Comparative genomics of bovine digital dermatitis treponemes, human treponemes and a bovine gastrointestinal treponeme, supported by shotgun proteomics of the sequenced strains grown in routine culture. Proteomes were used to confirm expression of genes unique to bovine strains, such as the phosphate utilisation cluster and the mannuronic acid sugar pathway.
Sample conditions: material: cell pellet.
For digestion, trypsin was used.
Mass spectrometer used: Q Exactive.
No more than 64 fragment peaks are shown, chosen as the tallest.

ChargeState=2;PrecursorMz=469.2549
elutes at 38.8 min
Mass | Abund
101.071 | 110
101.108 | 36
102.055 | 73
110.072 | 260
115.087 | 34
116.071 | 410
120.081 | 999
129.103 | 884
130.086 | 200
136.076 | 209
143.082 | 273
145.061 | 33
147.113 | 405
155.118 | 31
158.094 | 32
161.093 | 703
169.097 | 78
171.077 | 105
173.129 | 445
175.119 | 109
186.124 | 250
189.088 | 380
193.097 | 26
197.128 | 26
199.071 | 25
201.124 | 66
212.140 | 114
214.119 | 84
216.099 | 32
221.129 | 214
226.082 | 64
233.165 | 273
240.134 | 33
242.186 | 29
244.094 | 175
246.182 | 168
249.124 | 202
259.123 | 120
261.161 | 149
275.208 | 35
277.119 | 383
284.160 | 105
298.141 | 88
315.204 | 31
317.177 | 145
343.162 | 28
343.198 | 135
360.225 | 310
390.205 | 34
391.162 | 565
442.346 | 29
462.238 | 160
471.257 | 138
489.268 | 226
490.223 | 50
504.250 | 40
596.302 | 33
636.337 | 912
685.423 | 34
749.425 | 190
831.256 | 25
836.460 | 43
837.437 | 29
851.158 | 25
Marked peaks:
101.108,immonium K
102.055,immonium E
120.081,immonium F
129.103,y1-H2O
130.086,y1-NH3
147.113,y1
161.093,a2
171.077,b2-H2O
173.129,int SI-CO
186.124,int NV-CO
189.088,b2
201.124,int SI
214.119,int NV
216.099,int EN-CO
226.082,int EN-H2O
233.165,int IF-CO
244.094,int EN
246.182,y2
249.124,int FE-CO
261.161,int IF
277.119,int FE
284.160,b3-H2O
343.162,int ENV
343.198,y3-NH3
360.225,y3
390.205,int IFE
391.162,int FEN
471.257,y4-H2O
489.268,y4
504.250,int IFEN
636.337,y5
749.425,y6
836.460,y7
Proposed sequence: TSIFENVK, 99%
PTMs: none
Molecular formula: C42H68N10O14
Precursor mass error: +3.8 ppm
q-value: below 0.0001
Neutral mass: 936.495 Da
Order not fixed by the main ion series: none